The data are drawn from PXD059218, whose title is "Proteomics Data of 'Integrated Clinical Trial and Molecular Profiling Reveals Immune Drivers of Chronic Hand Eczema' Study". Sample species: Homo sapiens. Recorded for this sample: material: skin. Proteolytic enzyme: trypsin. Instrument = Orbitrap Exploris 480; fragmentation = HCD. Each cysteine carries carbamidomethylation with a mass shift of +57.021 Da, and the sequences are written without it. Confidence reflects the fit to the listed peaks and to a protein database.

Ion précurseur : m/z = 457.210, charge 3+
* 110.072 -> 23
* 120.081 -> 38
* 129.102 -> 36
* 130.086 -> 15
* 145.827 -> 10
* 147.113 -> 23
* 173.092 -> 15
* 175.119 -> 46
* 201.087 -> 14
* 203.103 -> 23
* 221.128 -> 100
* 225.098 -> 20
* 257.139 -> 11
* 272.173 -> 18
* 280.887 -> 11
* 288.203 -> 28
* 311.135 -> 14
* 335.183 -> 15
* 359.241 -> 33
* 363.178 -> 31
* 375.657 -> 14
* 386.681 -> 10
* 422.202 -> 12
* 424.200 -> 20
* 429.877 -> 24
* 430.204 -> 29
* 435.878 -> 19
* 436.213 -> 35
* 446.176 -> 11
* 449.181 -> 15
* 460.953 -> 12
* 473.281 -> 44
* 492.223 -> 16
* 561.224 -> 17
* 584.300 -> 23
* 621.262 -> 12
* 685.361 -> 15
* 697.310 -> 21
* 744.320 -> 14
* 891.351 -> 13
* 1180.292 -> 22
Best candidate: KN(-17.03)HEEEM(+15.99)NALR
Match probability: 70%
Other candidates: something unlisted, probability 30%
Precursor neutral mass: 1368.608 Da
Peak labels: y1+ = 175.119, y4+ = 473.281, y3+ = 359.241, b3+ = 363.178, y2+ = 288.203, imm H = 110.072, p-CH4SO+++ = 435.878, b4+ = 492.223, a3+ = 335.183, y6-CH4SO+ = 685.361, b6++ = 375.657, b5++ = 311.135, b5+ = 621.262